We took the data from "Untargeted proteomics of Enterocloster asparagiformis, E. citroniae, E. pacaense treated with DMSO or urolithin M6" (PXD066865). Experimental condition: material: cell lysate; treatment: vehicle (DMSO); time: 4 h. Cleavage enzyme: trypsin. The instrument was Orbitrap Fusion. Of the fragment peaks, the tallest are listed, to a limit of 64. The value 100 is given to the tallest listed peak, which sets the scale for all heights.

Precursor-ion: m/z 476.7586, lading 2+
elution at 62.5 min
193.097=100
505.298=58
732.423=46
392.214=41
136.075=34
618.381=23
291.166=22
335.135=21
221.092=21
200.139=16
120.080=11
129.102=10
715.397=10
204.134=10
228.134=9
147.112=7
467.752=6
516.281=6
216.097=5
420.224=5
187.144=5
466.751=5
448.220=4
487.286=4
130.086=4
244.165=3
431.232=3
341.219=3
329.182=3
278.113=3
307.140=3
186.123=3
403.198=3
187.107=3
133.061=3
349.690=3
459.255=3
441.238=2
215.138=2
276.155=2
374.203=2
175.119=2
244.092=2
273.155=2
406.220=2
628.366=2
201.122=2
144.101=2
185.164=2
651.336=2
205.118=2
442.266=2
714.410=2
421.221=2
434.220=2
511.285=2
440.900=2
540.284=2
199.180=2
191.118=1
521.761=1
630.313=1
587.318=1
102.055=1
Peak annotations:
| m/z | ion |
|---|---|
| 193.097 | a(2) |
| 505.298 | y(5) |
| 732.423 | y(7) |
| 392.214 | y(4) |
| 136.075 | immonium Y |
| 618.381 | y(6) |
| 291.166 | y(3) |
| 335.135 | b(3) |
| 221.092 | b(2) |
| 200.139 | int NI-CO |
| 129.102 | y(1)-H2O |
| 715.397 | y(7)-NH3 |
| 204.134 | y(2) |
| 228.134 | int NI |
| 147.112 | y(1) |
| 467.752 | precursor-H2O++ |
| 420.224 | a(4) |
| 187.144 | int IT-CO |
| 448.220 | b(4) |
| 487.286 | y(5)-H2O |
| 130.086 | y(1)-NH3 |
| 341.219 | int NII |
| 278.113 | int YN |
| 307.140 | a(3) |
| 186.123 | y(2)-H2O |
| 187.107 | y(2)-NH3 |
| 215.138 | int IT |
| 374.203 | y(4)-H2O |
| 273.155 | y(3)-H2O |
| 442.266 | int NIIT |
| 714.410 | y(7)-H2O |
Candidate peptides:
1. GYNIITSGK (very strong)
Modifications: none; Molecular formula: C42H69N11O14; Calculated mass: 951.5025 Da; Precursor mass error: +0.1 ppm; Cleavages seen: 7 of 8; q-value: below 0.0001; Residues whose order the peaks leave open: G1-Y2